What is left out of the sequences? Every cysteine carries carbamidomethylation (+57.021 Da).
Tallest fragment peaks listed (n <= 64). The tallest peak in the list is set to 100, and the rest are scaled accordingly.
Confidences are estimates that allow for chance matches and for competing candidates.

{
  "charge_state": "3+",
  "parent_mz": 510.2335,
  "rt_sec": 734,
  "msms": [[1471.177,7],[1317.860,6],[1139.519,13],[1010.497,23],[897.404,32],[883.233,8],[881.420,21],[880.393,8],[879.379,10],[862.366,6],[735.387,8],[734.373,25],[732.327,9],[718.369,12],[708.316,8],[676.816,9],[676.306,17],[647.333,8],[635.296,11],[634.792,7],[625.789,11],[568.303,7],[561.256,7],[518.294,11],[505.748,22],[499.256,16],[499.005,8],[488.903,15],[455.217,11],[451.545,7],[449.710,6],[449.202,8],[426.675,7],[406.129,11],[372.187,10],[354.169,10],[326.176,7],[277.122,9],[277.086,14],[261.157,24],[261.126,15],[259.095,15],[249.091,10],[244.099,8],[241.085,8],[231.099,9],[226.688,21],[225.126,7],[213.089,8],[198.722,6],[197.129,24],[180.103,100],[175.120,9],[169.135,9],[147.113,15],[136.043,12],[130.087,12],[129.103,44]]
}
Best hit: LM[+15.9949]EEIM[+31.9898]SEKENK
Chance of being right: 0.90
Modifications: oxidation on M2 and dioxidation on M6; Chemical formula: C61H105N15O26S2; Mass error: -0.6 ppm; Intensity explained: 51%; Bond coverage: 10 of 11; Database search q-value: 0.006; Protein: Probable ATP-dependent RNA helicase DDX5 (DDX5, P17844); Residues: 332-343; Precursor neutral mass: 1527.679 Da
Identified fragments:
ion	m/z
y1-H2O	129.10
y1-NH3	130.09
y1	147.11
b2-CH4SO	197.13
b2	261.13
y2	261.16
y3-H2O	372.19
internal-M[+15.9949]EE	406.13
y7 2+	449.20
b4-CH4SO	455.22
precursor-CH4SO 3+	488.90
y8 2+	505.75
y4	518.29
b9-H2O 2+	561.26
b5-CH4SO	568.30
y10-H2O 2+	625.79
y10 2+	634.79
y10 2+ isotope	635.30
y5	647.33
y11-CH4SO 2+	676.31
y11 2+	708.32
y6	734.37
y7-H2O	879.38
y7-NH3	880.39
y7	897.40
y8	1010.50
y9	1139.52

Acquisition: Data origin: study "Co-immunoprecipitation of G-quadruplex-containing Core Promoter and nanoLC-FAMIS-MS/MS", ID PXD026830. Species of origin: Homo sapiens. Biotinylated G4-containing core promoter DNA on streptavidin beads incubated with HEK293T nuclear extract ± TMPyP4; on-bead two-step trypsin digestion in urea, C18 StageTip desalting; EASY-nLC Hypersil GOLD C18, 3 h gradient, Orbitrap Exploris 480 with FAIMS Pro. Conditions of this sample: strain: HEK293T; material: nuclear extract; extract: pull-down with biotinylated G4-containing core promoter DNA; treatment: TMPyP4; dose: 20 µM. The peptides come from proteins digested with trypsin. MS2 spectra: HCD, acquired on Orbitrap Exploris 480.